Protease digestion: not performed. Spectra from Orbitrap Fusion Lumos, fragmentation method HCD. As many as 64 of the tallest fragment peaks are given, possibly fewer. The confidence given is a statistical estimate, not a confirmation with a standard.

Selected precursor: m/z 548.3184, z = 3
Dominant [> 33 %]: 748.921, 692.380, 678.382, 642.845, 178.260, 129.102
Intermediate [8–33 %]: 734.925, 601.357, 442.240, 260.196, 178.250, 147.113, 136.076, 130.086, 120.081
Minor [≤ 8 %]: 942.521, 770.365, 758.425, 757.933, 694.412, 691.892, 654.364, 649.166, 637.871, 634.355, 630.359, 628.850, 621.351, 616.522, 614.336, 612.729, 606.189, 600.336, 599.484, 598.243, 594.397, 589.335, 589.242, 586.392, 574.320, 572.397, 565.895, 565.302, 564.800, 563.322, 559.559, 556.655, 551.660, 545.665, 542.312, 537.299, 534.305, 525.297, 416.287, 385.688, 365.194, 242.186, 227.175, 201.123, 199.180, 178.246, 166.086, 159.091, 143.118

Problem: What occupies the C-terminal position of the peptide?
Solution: Lysine, symbol K.

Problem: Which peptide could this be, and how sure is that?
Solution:
1) AVRDMRQTVAVGVIK - 99%

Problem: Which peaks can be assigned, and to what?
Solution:
| m/z | ion |
|---|---|
| 692.380 | b_13++ |
| 642.845 | b_12++ |
| 748.921 | b_14++ |
| 129.102 | y_1-H2O |
| 601.357 | y_11++ |
| 147.113 | y_1 |
| 442.240 | b_4 |
| 260.196 | y_2 |
| 130.086 | y_1-NH3 |
| 565.302 | b_10++ isotope |
| 564.800 | b_10++ |
| 542.312 | parent-H2O+++ |
| 614.336 | b_11++ |
| 201.123 | internal-TV |
| 242.186 | y_2-H2O |
| 143.118 | a_2 |
| 586.392 | y_6 |
| 365.194 | b_6++ |
| 416.287 | y_4 |

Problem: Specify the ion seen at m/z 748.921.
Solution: What appears at m/z 748.921 is b_14++, namely the first 14 residues (AVRDMRQTVAVGVI), charge 2+.

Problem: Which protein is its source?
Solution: Elongation factor 1-alpha 1 (EEF1A1, P68104), residues 425 to 439 (shared; other genes: 2).

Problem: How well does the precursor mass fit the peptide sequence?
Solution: The m/z calculates to 548.3189, so the error is -0.9 ppm.